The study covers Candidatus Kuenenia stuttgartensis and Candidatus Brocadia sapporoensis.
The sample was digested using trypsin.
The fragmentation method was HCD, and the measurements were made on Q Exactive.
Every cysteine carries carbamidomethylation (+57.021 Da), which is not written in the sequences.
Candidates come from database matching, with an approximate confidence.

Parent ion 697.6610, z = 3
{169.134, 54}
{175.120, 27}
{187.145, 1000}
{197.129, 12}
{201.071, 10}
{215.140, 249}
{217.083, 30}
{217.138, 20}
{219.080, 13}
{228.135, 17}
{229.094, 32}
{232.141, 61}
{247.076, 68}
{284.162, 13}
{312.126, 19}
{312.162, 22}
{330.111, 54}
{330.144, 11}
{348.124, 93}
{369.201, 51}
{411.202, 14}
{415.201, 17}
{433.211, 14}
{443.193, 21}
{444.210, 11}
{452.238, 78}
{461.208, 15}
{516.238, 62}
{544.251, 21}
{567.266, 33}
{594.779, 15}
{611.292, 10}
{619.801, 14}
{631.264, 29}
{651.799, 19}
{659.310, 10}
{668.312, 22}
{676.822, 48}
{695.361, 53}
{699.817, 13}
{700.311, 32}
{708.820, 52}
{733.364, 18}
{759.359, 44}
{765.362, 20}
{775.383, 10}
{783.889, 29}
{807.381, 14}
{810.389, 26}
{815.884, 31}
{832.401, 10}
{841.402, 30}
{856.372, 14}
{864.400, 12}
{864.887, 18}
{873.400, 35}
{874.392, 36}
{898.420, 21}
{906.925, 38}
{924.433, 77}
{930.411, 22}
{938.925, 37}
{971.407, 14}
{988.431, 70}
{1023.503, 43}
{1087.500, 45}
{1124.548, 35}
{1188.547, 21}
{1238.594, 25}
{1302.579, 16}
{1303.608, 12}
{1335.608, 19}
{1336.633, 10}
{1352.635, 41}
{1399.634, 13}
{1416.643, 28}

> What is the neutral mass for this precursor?
2089.961 Da, obtained as 3 × (m/z − 1.00728).

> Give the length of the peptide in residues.
It contains 18 residues.

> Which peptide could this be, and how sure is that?
TLMDTINNTVNDKDM(+15.99)HGR
Estimated confidence: near certain, 99%

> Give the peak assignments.
175.12 y1, 232.14 y2, 369.20 y3, 516.24 y4, 631.26 y5, 759.36 y6, 874.39 y7, 988.43 y8, 1087.50 y9, 544.25 y9^2+, 1188.55 y10, 594.78 y10^2+, 1302.58 y11, 651.80 y11^2+, 1416.64 y12, 708.82 y12^2+, 765.36 y13^2+, 815.88 y14^2+, 873.40 y15^2+, 938.93 y16^2+, 215.14 b2, 461.21 b4, 452.24 y4-CH4SO, 567.27 y5-CH4SO, 695.36 y6-CH4SO, 810.39 y7-CH4SO, 856.37 y7-H2O, 924.43 y8-CH4SO, 971.41 y8-NH3, 1023.50 y9-CH4SO, 1124.55 y10-CH4SO, 1238.59 y11-CH4SO, 619.80 y11-CH4SO^2+, 1352.64 y12-CH4SO, 676.82 y12-CH4SO^2+, 699.82 y12-H2O^2+, 700.31 y12-NH3^2+, 733.36 y13-CH4SO^2+, 783.89 y14-CH4SO^2+, 807.38 y14-NH3^2+, 841.40 y15-CH4SO^2+, 864.40 y15-H2O^2+, 864.89 y15-NH3^2+, 906.93 y16-CH4SO^2+, 197.13 b2-H2O, 443.19 b4-H2O, 187.15 a2, 433.21 a4, 217.08 internal-DT, 219.08 internal-MD-CO, 228.14 internal-IN, 229.09 internal-NN, 247.08 internal-MD, 330.11 internal-MDT-H2O, 330.14 internal-NNT, 348.12 internal-MDT, 444.21 internal-DTIN

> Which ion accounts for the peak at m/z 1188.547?
The ion y10 gives the peak at m/z 1188.547; it corresponds to the last 10 residues (TVNDKDMHGR), charge 1+.

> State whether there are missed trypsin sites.
1 in total, after K13.